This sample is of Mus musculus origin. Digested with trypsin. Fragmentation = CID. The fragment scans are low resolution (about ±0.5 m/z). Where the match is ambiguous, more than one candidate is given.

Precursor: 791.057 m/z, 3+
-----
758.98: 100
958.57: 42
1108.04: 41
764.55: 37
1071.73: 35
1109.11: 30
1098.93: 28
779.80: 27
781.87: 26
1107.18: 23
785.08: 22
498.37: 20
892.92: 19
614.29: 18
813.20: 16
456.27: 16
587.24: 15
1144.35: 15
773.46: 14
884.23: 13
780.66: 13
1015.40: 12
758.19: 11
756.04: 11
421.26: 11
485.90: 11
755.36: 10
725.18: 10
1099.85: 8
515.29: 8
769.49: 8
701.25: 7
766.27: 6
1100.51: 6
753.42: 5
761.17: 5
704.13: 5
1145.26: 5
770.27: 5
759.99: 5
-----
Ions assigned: 515.29 (y4); 421.26 (y7^2); 485.90 (y8^2); 614.29 (y10^2); 779.80 (y13^2); 892.92 (y15^2); 958.57 (y16^2); 456.27 (b2); 587.24 (b3); 813.20 (b5); 884.23 (b6); 1015.40 (b7); 1144.35 (b8); 701.25 (b10^2); 1098.93 (b17^2); 785.08 (parent-H2O^3); 1145.26 (b8 13C)
Best hit: [+229.1629]-PEMPEAMEQEEVNIPSRR (99%)
Mods: a TMT 6/10/11-plex tag on the N-terminus
Formula: C96[13C]4H164N27[15N]O34S2
Monoisotopic mass: 2370.1511 Da
Bond coverage: 10 of 17
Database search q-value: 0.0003
From protein: Isoform 2 of Methionine adenosyltransferase 2 subunit beta (Mat2b, Q99LB6-2)
Position in protein: 2-19